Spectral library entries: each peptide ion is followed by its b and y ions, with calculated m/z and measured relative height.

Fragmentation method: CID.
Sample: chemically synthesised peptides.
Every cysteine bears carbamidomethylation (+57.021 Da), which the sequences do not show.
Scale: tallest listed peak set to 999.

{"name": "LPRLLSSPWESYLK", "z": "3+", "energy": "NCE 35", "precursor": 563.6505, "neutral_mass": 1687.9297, "peakList": [[260.197, 10, "y_2"], [297.210, 30, "b_5^2"], [340.726, 20, "b_6^2"], [367.245, 10, "b_3"], [384.242, 90, "b_7^2"], [413.211, 20, "y_6^2"], [423.260, 50, "y_3"], [432.769, 70, "b_8^2"], [461.737, 999, "y_7^2"], [480.329, 20, "b_4"], [505.253, 210, "y_8^2"], [510.292, 90, "y_4"], [525.808, 120, "b_9^2"], [548.769, 30, "y_9^2"], [590.330, 60, "b_10^2"], [593.413, 70, "b_5"], [633.846, 20, "b_11^2"], [639.335, 170, "y_5"], [680.445, 120, "b_6"], [715.377, 200, "b_12^2"], [739.904, 20, "y_12^2"], [767.477, 549, "b_7"], [771.919, 40, "b_13^2"], [788.430, 70, "y_13^2"], [825.414, 140, "y_6"], [922.467, 250, "y_7"], [1009.499, 20, "y_8"], [1096.531, 20, "y_9"]]}

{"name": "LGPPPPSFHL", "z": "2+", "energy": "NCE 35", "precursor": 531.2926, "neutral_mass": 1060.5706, "peakList": [[365.218, 10, "b_4"], [446.240, 999, "y_8^2"], [465.745, 60, "b_9^2"], [474.751, 60, "y_9^2"], [503.261, 20, "y_4"], [697.367, 20, "y_6"], [794.420, 60, "y_7"]]}

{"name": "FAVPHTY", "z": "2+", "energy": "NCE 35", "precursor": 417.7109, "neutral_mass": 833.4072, "peakList": [[182.081, 60, "y_1"], [219.113, 869, "b_2"], [283.129, 60, "y_2"], [308.658, 80, "y_5^2"], [318.181, 370, "b_3"], [327.174, 40, "b_6^2"], [517.241, 999, "y_4"], [552.293, 60, "b_5"], [616.309, 899, "y_5"], [653.341, 40, "b_6"], [687.346, 140, "y_6"]]}

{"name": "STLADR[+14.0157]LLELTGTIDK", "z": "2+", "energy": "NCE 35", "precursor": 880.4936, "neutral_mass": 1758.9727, "peakList": [[262.140, 130, "y_2"], [302.171, 20, "b_3"], [373.208, 80, "b_4"], [375.224, 110, "y_3"], [438.737, 20, "y_8^2"], [442.764, 50, "b_8^2"], [476.271, 140, "y_4"], [488.235, 110, "b_5"], [495.279, 30, "y_9^2"], [507.285, 90, "b_9^2"], [533.293, 160, "y_5"], [551.821, 30, "y_10^2"], [563.827, 180, "b_10^2"], [614.351, 80, "b_11^2"], [634.341, 410, "y_6"], [636.880, 669, "y_11^2"], [658.352, 130, "b_6"], [693.385, 70, "b_13^2"], [694.393, 90, "y_12^2"], [729.912, 250, "y_13^2"], [747.425, 460, "y_7"], [749.927, 80, "b_14^2"], [771.436, 210, "b_7"], [786.454, 140, "y_14^2"], [807.441, 120, "b_15^2"], [884.520, 90, "b_8"], [989.551, 120, "y_9"], [1013.563, 999, "b_9"], [1102.635, 150, "y_10"], [1126.647, 709, "b_10"], [1227.694, 480, "b_11"], [1272.752, 60, "y_11"], [1284.716, 200, "b_12"], [1385.763, 370, "b_13"], [1458.816, 50, "y_13"], [1498.848, 490, "b_14"], [1571.900, 50, "y_14"], [1613.875, 529, "b_15"]]}

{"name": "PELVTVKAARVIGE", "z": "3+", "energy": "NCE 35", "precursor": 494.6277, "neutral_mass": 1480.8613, "peakList": [[148.060, 10, "y_1"], [205.082, 40, "y_2"], [227.103, 130, "b_2"], [340.187, 80, "b_3"], [358.208, 20, "y_7^2"], [417.234, 90, "y_4"], [419.755, 50, "b_8^2"], [422.256, 160, "y_8^2"], [439.255, 60, "b_4"], [471.790, 20, "y_9^2"], [522.314, 220, "y_10^2"], [533.324, 50, "b_10^2"], [540.303, 50, "b_5"], [571.848, 170, "y_11^2"], [573.336, 50, "y_5"], [582.859, 30, "b_11^2"], [628.390, 999, "y_12^2"], [639.371, 160, "b_6"], [644.373, 160, "y_6"], [667.911, 40, "b_13^2"], [692.912, 300, "y_13^2"], [715.410, 470, "y_7"], [767.466, 10, "b_7"], [843.505, 80, "y_8"]]}

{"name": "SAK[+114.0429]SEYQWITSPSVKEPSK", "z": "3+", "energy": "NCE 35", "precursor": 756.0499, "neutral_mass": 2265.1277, "peakList": [[234.145, 14, "y_2"], [244.627, 14, "b_4^2"], [294.671, 14, "y_5^2"], [309.148, 14, "b_5^2"], [331.198, 127, "y_3"], [344.205, 14, "y_6^2"], [387.721, 28, "y_7^2"], [390.680, 14, "b_6^2"], [401.214, 338, "b_3"], [436.248, 113, "y_8^2"], [454.709, 28, "b_7^2"], [460.240, 56, "y_4"], [479.764, 113, "y_9^2"], [488.246, 56, "b_4"], [530.288, 99, "y_10^2"], [547.749, 42, "b_8^2"], [586.830, 197, "y_11^2"], [588.335, 70, "y_5"], [604.291, 56, "b_9^2"], [617.289, 70, "b_5"], [654.815, 56, "b_10^2"], [679.869, 127, "y_12^2"], [687.404, 84, "y_6"], [698.331, 183, "b_11^2"], [743.899, 253, "y_13^2"], [746.857, 450, "b_12^2"], [774.436, 42, "y_7"], [780.352, 56, "b_6"], [790.373, 42, "b_13^2"], [825.430, 225, "y_14^2"], [839.907, 42, "b_14^2"], [871.488, 352, "y_8"], [889.952, 422, "y_15^2"], [903.955, 42, "b_15^2"], [908.411, 127, "b_7"], [933.468, 999, "y_16^2"], [958.520, 141, "y_9"], [968.476, 56, "b_16^2"], [1017.002, 42, "b_17^2"], [1054.537, 310, "y_17^2"], [1059.568, 310, "y_10"], [1060.518, 155, "b_18^2"], [1090.055, 28, "y_18^2"], [1094.490, 99, "b_8"], [1172.652, 56, "y_11"], [1207.574, 56, "b_9"], [1308.622, 28, "b_10"], [1358.731, 14, "y_12"], [1395.654, 14, "b_11"]]}

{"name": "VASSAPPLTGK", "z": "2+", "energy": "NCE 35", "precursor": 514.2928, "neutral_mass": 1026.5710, "peakList": [[204.134, 10, "y_2"], [258.145, 80, "b_3"], [305.182, 20, "y_3"], [345.177, 70, "b_4"], [416.214, 280, "b_5"], [429.240, 40, "y_9^2"], [464.759, 10, "y_10^2"], [612.372, 999, "y_6"], [683.409, 130, "y_7"], [723.404, 20, "b_8"], [770.441, 190, "y_8"], [824.451, 30, "b_9"], [881.473, 20, "b_10"]]}

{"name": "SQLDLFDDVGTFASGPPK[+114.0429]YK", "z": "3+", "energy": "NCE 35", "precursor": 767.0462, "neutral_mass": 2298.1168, "peakList": [[216.098, 10, "b_2"], [310.176, 10, "y_2"], [329.182, 40, "b_3"], [373.713, 50, "y_5^2"], [402.224, 20, "y_6^2"], [444.209, 40, "b_4"], [445.740, 20, "y_7^2"], [481.259, 10, "y_8^2"], [552.314, 10, "y_3"], [554.793, 30, "y_9^2"], [557.293, 70, "b_5"], [605.317, 20, "y_10^2"], [633.828, 20, "y_11^2"], [649.367, 20, "y_4"], [683.362, 20, "y_12^2"], [704.361, 60, "b_6"], [740.875, 60, "y_13^2"], [746.420, 180, "y_5"], [798.389, 160, "y_14^2"], [803.441, 110, "y_6"], [819.388, 20, "b_7"], [871.923, 210, "y_15^2"], [890.473, 110, "y_7"], [928.465, 230, "y_16^2"], [934.415, 30, "b_8"], [961.510, 80, "y_8"], [985.978, 260, "y_17^2"], [1033.484, 130, "b_9"], [1042.520, 999, "y_18^2"], [1090.505, 10, "b_10"], [1108.579, 40, "y_9"], [1191.553, 20, "b_11"], [1266.648, 20, "y_11"]]}

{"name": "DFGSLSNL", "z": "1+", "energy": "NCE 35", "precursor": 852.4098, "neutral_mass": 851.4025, "peakList": [[263.103, 30, "b_2"], [320.124, 60, "b_3"], [333.177, 50, "y_3"], [407.156, 80, "b_4"], [446.261, 200, "y_4"], [520.240, 689, "b_5"], [533.293, 140, "y_5"], [590.314, 340, "y_6"], [607.272, 829, "b_6"], [721.315, 999, "b_7"], [737.383, 50, "y_7"]]}